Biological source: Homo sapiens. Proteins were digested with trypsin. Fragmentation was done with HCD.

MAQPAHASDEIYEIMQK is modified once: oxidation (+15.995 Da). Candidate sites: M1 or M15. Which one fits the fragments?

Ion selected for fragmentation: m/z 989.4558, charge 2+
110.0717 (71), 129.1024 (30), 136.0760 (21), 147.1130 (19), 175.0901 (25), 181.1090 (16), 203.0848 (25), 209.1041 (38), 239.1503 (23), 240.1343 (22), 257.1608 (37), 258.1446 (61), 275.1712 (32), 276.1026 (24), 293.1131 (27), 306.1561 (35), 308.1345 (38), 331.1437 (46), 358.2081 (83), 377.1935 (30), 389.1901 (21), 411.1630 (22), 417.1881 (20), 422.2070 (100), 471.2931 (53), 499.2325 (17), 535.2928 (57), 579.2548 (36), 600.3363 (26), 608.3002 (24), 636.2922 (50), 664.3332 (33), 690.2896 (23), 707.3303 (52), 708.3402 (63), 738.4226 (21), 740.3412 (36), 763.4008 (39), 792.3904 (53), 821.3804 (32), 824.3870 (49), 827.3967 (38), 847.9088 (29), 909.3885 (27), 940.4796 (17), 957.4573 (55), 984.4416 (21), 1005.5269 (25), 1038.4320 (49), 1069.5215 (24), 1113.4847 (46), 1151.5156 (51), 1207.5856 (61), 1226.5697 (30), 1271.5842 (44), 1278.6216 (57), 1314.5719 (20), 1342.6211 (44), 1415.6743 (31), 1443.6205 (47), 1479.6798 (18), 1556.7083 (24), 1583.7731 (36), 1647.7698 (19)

So it is M15: MAQPAHASDEIYEIM[+15.9949]QK. M15, not M1, is consistent with y3 at 422.2070, y4 at 535.2928 and b7 at 707.3303.

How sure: 99%
Annotated peaks: immonium H at 110.0717 | y1-H2O at 129.1024 | immonium Y at 136.0760 | y1 at 147.1130 | a2 at 175.0901 | internal AH-CO at 181.1090 | b2 at 203.0848 | internal AH at 209.1041 | y2-H2O at 257.1608 | y2-NH3 at 258.1446 | y2 at 275.1712 | internal M[+15.9949]Q at 276.1026 | internal YE at 293.1131 | internal PAH at 306.1561 | b3 at 331.1437 | y3-CH4SO at 358.2081 | internal PAHA at 377.1935 | internal HASD at 411.1630 | y3 at 422.2070 | y4-CH4SO at 471.2931 | b5 at 499.2325 | y4 at 535.2928 | internal PAHASD at 579.2548 | y5-CH4SO at 600.3363 | a6 at 608.3002 | b6 at 636.2922 | y5 at 664.3332 | b7 at 707.3303 | y12-CH4SO^2 at 708.3402 | y12^2 at 740.3412 | y6-CH4SO at 763.4008 | y14-CH4SO^2 at 792.3904 | y14^2 at 824.3870 | y6 at 827.3967 | b9 at 909.3885 | y7 at 940.4796 | prec-CH4SO^2 at 957.4573 | y8-CH4SO at 1005.5269 | b10 at 1038.4320 | y8 at 1069.5215 | b11 at 1151.5156 | y10-CH4SO at 1207.5856 | y10 at 1271.5842 | y11-CH4SO at 1278.6216 | b12 at 1314.5719 | y11 at 1342.6211 | y12-CH4SO at 1415.6743 | b13 at 1443.6205 | y12 at 1479.6798 | b14 at 1556.7083 | y14-CH4SO at 1583.7731 | y14 at 1647.7698